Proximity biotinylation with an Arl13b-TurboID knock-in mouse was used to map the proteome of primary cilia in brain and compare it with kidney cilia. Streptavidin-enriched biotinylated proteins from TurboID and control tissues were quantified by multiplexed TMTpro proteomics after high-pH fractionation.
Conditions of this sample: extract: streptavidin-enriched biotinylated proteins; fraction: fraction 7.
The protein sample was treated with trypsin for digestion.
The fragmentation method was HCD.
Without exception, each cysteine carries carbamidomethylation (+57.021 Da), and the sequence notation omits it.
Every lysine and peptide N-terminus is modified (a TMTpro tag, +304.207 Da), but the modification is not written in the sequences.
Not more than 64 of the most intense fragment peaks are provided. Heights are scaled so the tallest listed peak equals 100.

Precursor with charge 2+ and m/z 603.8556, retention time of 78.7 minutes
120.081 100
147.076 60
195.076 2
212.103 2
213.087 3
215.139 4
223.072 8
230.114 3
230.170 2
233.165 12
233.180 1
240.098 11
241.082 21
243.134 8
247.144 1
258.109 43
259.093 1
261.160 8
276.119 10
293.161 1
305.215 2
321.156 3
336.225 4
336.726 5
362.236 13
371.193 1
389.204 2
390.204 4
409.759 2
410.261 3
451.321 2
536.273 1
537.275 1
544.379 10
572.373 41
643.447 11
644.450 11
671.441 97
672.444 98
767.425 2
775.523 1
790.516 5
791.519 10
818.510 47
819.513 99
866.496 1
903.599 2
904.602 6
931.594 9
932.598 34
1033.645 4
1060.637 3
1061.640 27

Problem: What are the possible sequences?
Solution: GPLVFLEQ (secure)

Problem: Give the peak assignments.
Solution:
  120.081 F immonium
  671.441 b4
  147.076 y1
  818.510 b5
  258.109 y2-H2O
  572.373 b3
  362.236 b1
  233.165 internal FL-CO
  643.447 a4
  544.379 a3
  276.119 y2
  931.594 b6
  261.160 internal FL
  243.134 internal LE
  790.516 a5
  390.204 internal FLE
  215.139 internal LE-CO
  1060.637 b7
  389.204 y3
  305.215 intact tag
  903.599 a6
  371.193 y3-H2O
  247.144 internal VF
  259.093 y2-NH3
  536.273 y4

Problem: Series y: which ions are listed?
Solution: y1, y2, y3 and y4.

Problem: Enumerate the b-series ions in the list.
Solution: b1, b3, b4, b5, b6 and b7.